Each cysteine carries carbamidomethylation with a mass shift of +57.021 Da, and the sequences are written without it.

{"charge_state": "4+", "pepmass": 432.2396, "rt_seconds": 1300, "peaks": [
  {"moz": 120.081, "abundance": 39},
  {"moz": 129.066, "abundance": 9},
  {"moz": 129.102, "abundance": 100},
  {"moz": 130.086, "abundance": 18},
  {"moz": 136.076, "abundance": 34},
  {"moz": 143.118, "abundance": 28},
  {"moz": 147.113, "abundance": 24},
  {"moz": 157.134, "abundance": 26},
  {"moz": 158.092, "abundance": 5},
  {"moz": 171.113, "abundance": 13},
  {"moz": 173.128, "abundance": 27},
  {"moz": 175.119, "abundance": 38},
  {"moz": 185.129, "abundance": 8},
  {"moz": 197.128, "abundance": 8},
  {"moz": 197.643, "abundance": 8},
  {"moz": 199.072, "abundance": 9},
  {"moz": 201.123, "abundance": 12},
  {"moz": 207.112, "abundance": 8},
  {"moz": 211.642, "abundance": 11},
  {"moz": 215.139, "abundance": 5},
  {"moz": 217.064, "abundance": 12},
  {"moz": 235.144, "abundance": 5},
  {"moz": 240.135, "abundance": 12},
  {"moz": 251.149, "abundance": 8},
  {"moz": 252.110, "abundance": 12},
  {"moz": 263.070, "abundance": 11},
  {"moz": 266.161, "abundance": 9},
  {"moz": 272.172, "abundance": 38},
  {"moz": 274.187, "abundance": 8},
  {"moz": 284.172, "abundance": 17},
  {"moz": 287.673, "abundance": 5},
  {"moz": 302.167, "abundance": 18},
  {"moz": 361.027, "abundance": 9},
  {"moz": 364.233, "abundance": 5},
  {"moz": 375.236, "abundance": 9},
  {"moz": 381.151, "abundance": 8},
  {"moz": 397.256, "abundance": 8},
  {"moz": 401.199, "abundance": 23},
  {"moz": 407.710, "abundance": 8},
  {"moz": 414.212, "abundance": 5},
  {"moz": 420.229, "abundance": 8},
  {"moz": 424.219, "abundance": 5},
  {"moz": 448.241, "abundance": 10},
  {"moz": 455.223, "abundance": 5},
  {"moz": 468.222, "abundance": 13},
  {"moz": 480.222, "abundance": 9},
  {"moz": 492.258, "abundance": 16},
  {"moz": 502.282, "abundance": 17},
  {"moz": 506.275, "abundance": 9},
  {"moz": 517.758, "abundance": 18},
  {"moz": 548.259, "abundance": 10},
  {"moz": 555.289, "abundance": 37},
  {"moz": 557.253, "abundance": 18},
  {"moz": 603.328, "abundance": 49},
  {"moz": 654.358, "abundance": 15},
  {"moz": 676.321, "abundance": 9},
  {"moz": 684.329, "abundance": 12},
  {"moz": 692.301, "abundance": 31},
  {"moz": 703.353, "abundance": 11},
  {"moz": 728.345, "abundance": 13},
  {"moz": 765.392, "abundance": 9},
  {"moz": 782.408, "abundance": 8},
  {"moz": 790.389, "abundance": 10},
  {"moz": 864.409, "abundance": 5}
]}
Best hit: KKVMSQEIQEQLHK
Estimated confidence: very strong, 99%
PTMs: none
Chemical formula: C74H128N22O23S
Mass error: +2.9 ppm
Intensity explained: 21%
Backbone bonds with an ion: 6 of 13
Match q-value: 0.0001
Annotated peaks: 147.113 = y1 +K, 284.172 = y2 +H, 397.256 = y3 +L, 654.358 = y5 +EQ, 129.102 = b2^2 +KK, 287.673 = b5^2 +VMS, 130.086 = y1-NH3, 266.161 = y2-H2O, 765.392 = y6-NH3, 407.710 = b7-NH3^2

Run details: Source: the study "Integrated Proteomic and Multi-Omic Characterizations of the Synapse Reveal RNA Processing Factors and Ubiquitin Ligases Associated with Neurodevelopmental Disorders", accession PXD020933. Organisms in this study: Homo sapiens and Mus musculus. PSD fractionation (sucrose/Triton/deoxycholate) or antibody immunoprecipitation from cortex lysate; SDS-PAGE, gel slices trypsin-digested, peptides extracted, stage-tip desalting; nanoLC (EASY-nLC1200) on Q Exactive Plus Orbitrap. Conditions of this sample: strain: hiPSC-derived induced neurons; material: induced neurons; time: 3 weeks; extract: postsynaptic density fraction. The digesting enzyme was trypsin. Ion dissociation was performed by HCD.